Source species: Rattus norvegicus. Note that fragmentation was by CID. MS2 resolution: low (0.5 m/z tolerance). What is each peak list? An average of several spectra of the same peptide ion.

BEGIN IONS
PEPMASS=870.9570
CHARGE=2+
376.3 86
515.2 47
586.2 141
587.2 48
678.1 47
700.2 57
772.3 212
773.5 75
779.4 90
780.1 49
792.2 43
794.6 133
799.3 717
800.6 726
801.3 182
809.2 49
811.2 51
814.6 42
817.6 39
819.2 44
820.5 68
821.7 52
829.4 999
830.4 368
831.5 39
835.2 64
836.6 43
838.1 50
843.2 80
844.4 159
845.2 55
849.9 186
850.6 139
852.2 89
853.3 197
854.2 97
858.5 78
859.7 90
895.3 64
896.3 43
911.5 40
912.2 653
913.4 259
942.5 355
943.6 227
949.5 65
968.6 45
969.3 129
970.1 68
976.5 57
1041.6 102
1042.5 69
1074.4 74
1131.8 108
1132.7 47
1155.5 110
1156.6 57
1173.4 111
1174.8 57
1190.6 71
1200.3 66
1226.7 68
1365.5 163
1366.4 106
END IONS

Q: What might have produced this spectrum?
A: Q[-17.0265]FGAQANVIGPWIQTK
Chance of being right: 0.99

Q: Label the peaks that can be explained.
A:
y3	376.3
b5	515.2
b6	586.2
b6 isotope	587.2
b7	700.2
y6	772.3
b8	799.3
y7	829.4
y7 isotope	830.4
b9-NH3	895.3
b9-NH3 isotope	896.3
b9	912.2
y8	942.5
y8 isotope	943.6
b10	969.3
y9	1041.6
y9 isotope	1042.5
y10	1155.5
y10 isotope	1156.6
y11	1226.7
b13	1365.5
b13 isotope	1366.4

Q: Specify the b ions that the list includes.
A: b5, b6, b7, b8, b9, b10 and b13.